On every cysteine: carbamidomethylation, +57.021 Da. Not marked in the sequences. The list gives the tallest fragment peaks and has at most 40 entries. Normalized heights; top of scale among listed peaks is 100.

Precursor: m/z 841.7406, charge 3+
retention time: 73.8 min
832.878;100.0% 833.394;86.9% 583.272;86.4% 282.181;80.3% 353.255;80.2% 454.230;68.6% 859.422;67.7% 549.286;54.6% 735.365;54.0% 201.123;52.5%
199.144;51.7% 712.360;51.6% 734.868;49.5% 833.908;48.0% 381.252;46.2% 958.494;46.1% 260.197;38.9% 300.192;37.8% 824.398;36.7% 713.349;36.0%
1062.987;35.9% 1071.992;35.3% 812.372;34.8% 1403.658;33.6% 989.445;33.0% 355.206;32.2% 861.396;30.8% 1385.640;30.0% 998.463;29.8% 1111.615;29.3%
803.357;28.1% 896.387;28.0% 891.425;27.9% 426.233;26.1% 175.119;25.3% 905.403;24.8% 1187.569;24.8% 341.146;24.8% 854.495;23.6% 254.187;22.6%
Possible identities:
  VVTVFSVADGYSEN(-17.03)NVFYGHHAK, probability 0.20
  VVTVFSVADGYSENN(-17.03)VFYGHHAK, probability 0.20
Localization is not certain.
Annotated peaks (first sequence): 355.206 is y3, 549.286 is y5, 712.360 is y6, 859.422 is y7, 958.494 is y8, 1385.640 is y12, 803.357 is y14^2, 896.387 is y16^2, 989.445 is y18^2, 1062.987 is y19^2, 199.144 is b2, 300.192 is b3, 201.123 is y2-NH3, 282.181 is b3-H2O, 381.252 is b4-H2O

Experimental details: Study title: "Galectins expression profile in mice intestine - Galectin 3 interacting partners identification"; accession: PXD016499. In terms of species, the sample is from Mus musculus. The study asks whether glycolipid- and galectin-driven (GL-Lect) endocytosis operates in mouse intestinal enterocytes. Galectins in jejunum enterocyte lysates were enriched with lactose beads and identified by MS. His-tagged galectin-3 bound to jejunum (versus PBS alone) was pulled down with Ni-NTA to identify its binding partners. Conditions of this sample: strain: C57BL/6; material: jejunum enterocytes. Digestion enzyme: trypsin. The experiment used HCD for fragmentation.